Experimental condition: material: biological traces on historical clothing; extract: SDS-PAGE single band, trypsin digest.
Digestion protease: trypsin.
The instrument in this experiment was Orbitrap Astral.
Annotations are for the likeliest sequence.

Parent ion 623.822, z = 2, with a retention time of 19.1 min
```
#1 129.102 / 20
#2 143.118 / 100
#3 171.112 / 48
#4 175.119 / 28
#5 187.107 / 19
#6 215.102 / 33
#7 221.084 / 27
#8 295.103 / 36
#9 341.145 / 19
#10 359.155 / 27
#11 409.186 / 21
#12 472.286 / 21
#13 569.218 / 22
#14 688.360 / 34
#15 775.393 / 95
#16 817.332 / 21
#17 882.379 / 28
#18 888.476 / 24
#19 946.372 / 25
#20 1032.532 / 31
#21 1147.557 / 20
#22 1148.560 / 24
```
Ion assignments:
y(1)	175.12
y(6)	688.36
y(7)	775.39
y(8)	888.48
y(10)	1032.53
y(11)	1147.56
b(2)	215.10
b(4)	359.16
b(4)-H2O	341.15
a(2)	187.11
y(11) 13C	1148.56
Call: VDGSLSEEAALR
How sure: highly likely
Alternative assignments: nothing close
Elemental formula: C51H87N15O21
Theoretical neutral mass: 1245.6201 Da
Intensity explained: 49%
Cleavages seen: 6 of 11
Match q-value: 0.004